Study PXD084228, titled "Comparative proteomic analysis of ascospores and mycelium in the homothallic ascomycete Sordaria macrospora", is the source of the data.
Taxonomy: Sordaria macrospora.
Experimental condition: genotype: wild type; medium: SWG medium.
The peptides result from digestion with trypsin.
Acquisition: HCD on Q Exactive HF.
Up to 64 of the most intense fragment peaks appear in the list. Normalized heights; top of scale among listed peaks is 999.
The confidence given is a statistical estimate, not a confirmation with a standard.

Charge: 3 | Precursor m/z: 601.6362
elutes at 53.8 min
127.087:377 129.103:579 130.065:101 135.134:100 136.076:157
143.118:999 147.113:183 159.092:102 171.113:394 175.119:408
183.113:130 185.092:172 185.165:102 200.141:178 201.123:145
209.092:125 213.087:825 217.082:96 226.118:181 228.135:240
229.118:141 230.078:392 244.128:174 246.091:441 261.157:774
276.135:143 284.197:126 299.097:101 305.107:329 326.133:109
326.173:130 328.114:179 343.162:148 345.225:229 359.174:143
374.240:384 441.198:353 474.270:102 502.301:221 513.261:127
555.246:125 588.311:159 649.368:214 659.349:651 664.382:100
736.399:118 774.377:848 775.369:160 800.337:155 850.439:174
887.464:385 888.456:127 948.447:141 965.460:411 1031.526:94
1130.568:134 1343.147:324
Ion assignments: 147.11 y1, 261.16 y2, 374.24 y3, 502.30 y4, 649.37 y5, 736.40 y6, 850.44 y7, 965.46 y8, 171.11 b2, 284.20 b3, 513.26 b5, 129.10 y1-H2O, 244.13 y2-NH3, 948.45 y8-NH3, 143.12 a2, 326.17 int. PDI, 328.11 int. DPD, 343.16 int. IND, 441.20 int. DPDI
Peptide matches:
1. GLINDPDIDNSFQINK, 99%
Mods: none
Elemental formula: C78H123N21O28
Theoretical neutral mass: 1801.8846 Da
Precursor error: +1.2 ppm
Share of listed intensity explained: 40%
Cleavages seen: 11 of 15
Protein's organism: Sordaria macrospora
Neutral mass: 1801.887 Da
Order not shown by the fragments: G1-L2, N4-D5, P6-I8